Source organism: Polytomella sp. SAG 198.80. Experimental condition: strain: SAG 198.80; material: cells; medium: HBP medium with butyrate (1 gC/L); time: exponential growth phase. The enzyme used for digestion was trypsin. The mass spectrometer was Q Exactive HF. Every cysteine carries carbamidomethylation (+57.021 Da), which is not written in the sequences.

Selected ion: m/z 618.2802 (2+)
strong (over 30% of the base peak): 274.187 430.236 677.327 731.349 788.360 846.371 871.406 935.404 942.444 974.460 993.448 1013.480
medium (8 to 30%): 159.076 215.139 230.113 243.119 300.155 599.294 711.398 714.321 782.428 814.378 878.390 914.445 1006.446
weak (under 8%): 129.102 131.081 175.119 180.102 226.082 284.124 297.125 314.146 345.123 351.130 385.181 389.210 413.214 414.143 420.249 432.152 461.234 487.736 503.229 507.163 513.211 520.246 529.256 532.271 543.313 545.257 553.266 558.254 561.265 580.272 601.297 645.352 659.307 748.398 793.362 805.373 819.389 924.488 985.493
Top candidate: SAAAGM(ox)NPMDVR
Est. probability: 99%
Not ruled out: none found
Elemental formula: C48H82N16O18S2; Theoretical neutral mass: 1234.5434 Da; Precursor error: +1.9 ppm; Share of listed intensity explained: 41%; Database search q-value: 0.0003; Order not fixed by the main ion series: S1-A2, N7-M9
Labelled peaks:
  175.119 y1
  274.187 y2
  389.210 y3
  731.349 y6
  878.390 y7
  935.404 y8
  1006.446 y9
  159.076 b2
  230.113 b3
  503.229 y4-NH3
  599.294 y5-H2O
  714.321 y6-NH3
  871.406 y8-CH4SO
  942.444 y9-CH4SO
  1013.480 y10-CH4SO
  131.081 a2